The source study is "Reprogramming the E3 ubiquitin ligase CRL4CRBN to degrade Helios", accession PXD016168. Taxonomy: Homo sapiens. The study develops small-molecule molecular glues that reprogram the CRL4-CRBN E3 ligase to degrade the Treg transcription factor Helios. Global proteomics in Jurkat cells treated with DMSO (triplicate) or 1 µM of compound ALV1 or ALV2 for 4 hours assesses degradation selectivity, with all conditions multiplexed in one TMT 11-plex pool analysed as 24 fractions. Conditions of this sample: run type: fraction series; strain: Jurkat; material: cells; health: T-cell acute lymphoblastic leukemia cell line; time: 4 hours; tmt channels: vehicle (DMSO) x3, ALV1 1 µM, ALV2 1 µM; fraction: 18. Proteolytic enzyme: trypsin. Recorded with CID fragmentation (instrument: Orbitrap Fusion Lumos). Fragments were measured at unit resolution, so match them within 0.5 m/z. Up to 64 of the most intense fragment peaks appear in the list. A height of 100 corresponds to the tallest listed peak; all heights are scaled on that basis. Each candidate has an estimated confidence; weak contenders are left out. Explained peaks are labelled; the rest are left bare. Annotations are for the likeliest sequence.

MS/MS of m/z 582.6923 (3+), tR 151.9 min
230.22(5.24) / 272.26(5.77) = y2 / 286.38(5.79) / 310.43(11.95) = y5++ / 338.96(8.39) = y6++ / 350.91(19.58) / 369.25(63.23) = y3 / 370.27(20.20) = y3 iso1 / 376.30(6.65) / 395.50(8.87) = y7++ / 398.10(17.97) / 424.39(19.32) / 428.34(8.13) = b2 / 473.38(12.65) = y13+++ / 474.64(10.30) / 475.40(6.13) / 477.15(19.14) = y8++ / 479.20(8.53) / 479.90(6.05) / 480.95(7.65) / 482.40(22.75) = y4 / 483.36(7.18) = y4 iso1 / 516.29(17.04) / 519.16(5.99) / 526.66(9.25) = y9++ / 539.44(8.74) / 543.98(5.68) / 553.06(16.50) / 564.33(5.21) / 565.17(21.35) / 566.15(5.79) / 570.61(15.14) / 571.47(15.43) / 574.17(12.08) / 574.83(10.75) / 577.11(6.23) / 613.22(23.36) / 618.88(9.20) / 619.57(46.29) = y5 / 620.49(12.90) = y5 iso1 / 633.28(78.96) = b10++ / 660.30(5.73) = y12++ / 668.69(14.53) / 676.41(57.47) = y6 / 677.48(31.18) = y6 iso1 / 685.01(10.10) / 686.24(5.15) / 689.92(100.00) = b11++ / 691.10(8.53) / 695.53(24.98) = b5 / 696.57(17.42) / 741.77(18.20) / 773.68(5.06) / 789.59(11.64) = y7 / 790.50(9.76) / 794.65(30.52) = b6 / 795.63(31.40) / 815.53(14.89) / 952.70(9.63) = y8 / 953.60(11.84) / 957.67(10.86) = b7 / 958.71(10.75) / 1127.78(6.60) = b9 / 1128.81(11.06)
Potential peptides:
1) [TMT6plex]-VVPGIVYLGHIPPR [high]
Molecular formula: C81[13C]4H137N20[15N]O18 | Explained intensity: 58% | Backbone bonds with an ion: 10 of 13 | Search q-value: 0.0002 | From protein: Activator of basal transcription 1 (ABT1, Q9ULW3) | Protein's organism: Homo sapiens